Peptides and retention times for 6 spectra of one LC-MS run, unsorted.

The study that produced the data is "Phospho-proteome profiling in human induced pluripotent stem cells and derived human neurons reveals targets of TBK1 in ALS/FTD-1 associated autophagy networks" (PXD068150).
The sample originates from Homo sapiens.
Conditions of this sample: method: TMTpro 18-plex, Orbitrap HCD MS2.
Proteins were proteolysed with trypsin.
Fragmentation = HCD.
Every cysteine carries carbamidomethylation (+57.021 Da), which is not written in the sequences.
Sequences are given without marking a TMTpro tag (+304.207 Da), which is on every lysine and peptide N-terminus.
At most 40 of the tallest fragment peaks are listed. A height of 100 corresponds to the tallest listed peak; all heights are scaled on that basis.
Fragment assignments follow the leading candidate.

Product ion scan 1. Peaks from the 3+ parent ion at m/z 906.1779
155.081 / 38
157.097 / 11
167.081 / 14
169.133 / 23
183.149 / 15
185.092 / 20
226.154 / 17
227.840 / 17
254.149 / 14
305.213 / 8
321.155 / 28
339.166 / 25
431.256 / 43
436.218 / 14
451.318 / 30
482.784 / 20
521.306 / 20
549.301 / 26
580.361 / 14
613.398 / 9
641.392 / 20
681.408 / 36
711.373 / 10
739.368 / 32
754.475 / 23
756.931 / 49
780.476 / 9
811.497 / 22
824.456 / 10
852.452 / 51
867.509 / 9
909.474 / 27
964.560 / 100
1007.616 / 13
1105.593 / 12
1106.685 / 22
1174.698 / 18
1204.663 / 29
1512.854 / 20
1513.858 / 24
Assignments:
  155.081 int. GP
  157.097 int. PS-CO
  167.081 int. PS-H2O
  185.092 int. PS
  254.149 int. GPV
  305.213 cleaved tag
  339.166 int. PGPS
  431.256 b(2)-H3PO4
  436.218 int. PGPSP
  451.318 y(1)
  482.784 y(6)++
  549.301 int. PGPSPI
  580.361 y(2)
  641.392 b(4)-H3PO4
  681.408 y(3)
  711.373 a(4)
  739.368 b(4)
  754.475 b(5)-H3PO4
  756.931 y(12)++
  780.476 y(4)
  811.497 b(6)-H3PO4
  824.456 a(5)
  852.452 b(5)
  867.509 y(5)
  909.474 b(6)
  964.560 y(6)
  1007.616 b(8)-H3PO4
  1105.593 b(8)
  1106.685 b(9)-H3PO4
  1174.698 y(8)
  1204.663 b(9)
  1512.854 y(12)
  1513.858 y(12) isotope
Match: GS[Phospho]PLLGPVVPGPSPIPSVTEK
Confidence: 99%
RT (min): 205.6

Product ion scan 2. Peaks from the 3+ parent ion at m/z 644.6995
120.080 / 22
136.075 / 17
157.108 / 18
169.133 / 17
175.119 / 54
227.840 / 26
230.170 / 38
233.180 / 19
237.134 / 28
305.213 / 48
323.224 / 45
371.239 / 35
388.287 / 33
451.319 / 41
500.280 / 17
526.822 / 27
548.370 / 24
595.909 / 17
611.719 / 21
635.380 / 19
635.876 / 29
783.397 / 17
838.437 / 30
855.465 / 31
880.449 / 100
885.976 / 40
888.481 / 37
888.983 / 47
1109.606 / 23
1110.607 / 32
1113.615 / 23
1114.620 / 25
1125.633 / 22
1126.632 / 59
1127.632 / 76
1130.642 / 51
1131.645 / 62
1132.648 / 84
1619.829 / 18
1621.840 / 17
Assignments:
  157.108 y(1)-H2O
  175.119 y(1)
  305.213 cleaved tag
  371.239 y(3)
  500.280 y(4)
  526.822 b(3)++
  783.397 y(7)
  880.449 y(8)
Match: WKEPPGEEPVR
Confidence: 99%
RT (min): 116.0

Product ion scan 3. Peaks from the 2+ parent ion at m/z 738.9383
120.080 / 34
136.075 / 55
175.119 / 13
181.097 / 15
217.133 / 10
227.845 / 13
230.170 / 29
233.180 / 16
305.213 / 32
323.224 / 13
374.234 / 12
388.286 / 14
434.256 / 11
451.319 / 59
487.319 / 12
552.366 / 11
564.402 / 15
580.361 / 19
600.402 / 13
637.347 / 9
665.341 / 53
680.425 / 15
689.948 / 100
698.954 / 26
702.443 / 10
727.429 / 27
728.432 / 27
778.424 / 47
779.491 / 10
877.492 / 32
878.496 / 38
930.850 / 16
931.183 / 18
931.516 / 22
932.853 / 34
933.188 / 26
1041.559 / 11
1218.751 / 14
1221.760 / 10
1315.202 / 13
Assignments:
  305.213 cleaved tag
  451.319 y(1)
  487.319 b(2)-H3PO4
  552.366 y(2)
  600.402 b(3)-H3PO4
  680.425 y(3)
  689.948 precursor-H3PO4++
  779.491 y(4)
Match: S[Phospho]LLVQTK
Confidence: 99%
Another precursor seems to contribute: SSGEIVYCGQVFEK/3 at m/z 737.73, with y(2) 580.361, b(4) 665.341, y(3) 727.429, b(5) 778.424, b(6) 877.492
RT (min): 153.2

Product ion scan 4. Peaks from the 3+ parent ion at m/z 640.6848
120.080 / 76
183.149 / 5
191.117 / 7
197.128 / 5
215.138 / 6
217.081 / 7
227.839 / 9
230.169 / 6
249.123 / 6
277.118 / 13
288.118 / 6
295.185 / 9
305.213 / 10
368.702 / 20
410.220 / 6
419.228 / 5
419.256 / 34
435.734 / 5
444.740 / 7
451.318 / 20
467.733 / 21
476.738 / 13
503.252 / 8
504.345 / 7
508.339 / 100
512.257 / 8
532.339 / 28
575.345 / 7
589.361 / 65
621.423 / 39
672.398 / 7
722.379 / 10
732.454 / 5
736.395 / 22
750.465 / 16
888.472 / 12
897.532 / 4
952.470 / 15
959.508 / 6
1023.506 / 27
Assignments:
  120.080 F immonium
  217.081 int. TD
  249.123 int. FE-CO
  277.118 int. FE
  288.118 int. TDA
  305.213 cleaved tag
  419.256 b(1)
  451.318 y(1)
  504.345 a(2)
  508.339 y(2)
  532.339 b(2)
  589.361 b(3)
  621.423 y(3)
  672.398 b(4)-CH4SO
  732.454 y(4)-H2O
  736.395 b(4)
  750.465 y(4)
  888.472 b(6)-CH4SO
  897.532 y(5)
  952.470 b(6)
  959.508 b(7)-CH4SO
  1023.506 b(7)
Match: NLGM[Oxidation]TDAFELGK
Confidence: 99%
RT (min): 156.0

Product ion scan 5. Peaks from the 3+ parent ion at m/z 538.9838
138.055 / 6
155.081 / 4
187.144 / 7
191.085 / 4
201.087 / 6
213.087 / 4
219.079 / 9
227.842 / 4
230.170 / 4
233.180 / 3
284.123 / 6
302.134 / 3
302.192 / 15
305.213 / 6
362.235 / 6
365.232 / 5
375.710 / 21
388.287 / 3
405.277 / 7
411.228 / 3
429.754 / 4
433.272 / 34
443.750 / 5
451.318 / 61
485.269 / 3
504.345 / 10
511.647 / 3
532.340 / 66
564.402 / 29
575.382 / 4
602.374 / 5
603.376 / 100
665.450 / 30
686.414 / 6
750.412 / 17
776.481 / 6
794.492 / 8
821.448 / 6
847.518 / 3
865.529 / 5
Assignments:
  191.085 int. AM[Oxidation]-CO
  201.087 int. AE
  219.079 int. AM[Oxidation]
  284.123 int. AET-H2O
  302.134 int. AET
  305.213 cleaved tag
  362.235 b(1)
  405.277 a(2)
  433.272 b(2)
  451.318 y(1)
  504.345 a(3)
  532.340 b(3)
  564.402 y(2)
  575.382 a(4)
  603.376 b(4)
  665.450 y(3)
  686.414 b(5)-CH4SO
  750.412 b(5)
  776.481 y(4)-H2O
  794.492 y(4)
  821.448 b(6)
  847.518 y(5)-H2O
  865.529 y(5)
Match: GAVAM[Oxidation]AETLK
Confidence: 99%
RT (min): 124.1

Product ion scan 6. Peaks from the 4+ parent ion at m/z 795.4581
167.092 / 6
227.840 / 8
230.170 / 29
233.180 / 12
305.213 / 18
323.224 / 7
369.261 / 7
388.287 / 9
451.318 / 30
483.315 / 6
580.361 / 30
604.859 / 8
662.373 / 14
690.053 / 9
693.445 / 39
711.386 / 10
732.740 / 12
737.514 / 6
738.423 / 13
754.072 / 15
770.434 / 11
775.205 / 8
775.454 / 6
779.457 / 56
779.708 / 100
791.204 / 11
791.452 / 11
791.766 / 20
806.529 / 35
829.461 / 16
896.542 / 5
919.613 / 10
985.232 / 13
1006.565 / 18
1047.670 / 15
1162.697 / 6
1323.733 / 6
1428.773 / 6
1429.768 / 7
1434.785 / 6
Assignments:
  305.213 cleaved tag
  369.261 b(1)++
  451.318 y(1)
  483.315 b(3)++
  580.361 y(2)
  604.859 b(5)++
  662.373 b(6)++
  693.445 y(3)
  711.386 b(10)+++
  737.514 b(1)
  754.072 b(11)+++
  779.457 precursor-CH4SO++++
  779.708 precursor-CH4SO++++ isotope
  791.204 precursor-NH3++++
  791.452 precursor-NH3++++ isotope
  791.766 b(12)+++
  806.529 y(4)
  829.461 b(13)+++
  919.613 y(5)
  1047.670 y(6)
  1162.697 y(7)
  1323.733 b(6)
Match: KVENEDM[Oxidation]NKDQILLEK
Confidence: 99%
RT (min): 132.9